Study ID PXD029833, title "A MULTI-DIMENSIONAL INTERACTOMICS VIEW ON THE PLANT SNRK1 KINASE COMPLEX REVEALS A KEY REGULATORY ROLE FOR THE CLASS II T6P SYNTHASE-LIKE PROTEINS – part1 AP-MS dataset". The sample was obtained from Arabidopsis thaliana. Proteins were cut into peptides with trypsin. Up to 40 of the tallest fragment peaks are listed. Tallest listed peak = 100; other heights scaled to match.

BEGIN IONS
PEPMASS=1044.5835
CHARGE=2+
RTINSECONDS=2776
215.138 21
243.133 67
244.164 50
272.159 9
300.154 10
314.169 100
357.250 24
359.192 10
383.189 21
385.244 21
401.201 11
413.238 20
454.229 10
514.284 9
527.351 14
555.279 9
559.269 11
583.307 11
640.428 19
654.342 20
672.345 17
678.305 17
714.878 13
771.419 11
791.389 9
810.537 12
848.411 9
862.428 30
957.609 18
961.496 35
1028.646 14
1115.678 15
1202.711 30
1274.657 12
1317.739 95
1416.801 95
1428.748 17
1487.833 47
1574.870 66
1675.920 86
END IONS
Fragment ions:
314.17: b3
1317.74: y13
1416.80: y14
1675.92: y17
243.13: b2
1574.87: y16
244.16: y2
1487.83: y15
1202.71: y12
357.25: y3
215.14: a2
385.24: a4
654.34: b7-H2O
413.24: b4
957.61: y9
672.35: b7
1115.68: y11
1028.65: y10
527.35: y5
810.54: y8
771.42: b8
401.20: internal EAVT
583.31: b6-H2O
300.15: internal EAV
359.19: internal AVTS
514.28: b5
272.16: internal AVT
Ranked matches:
- IEAVTSAVDSSAFAVLAVIPK, probability 99%
PTMs: none
Chemical formula: C95H158N22O30
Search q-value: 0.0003
Observed mass: 2087.152 Da
Order not shown by the fragments: I1-E2, A14-L16, A17-V18, P20-K21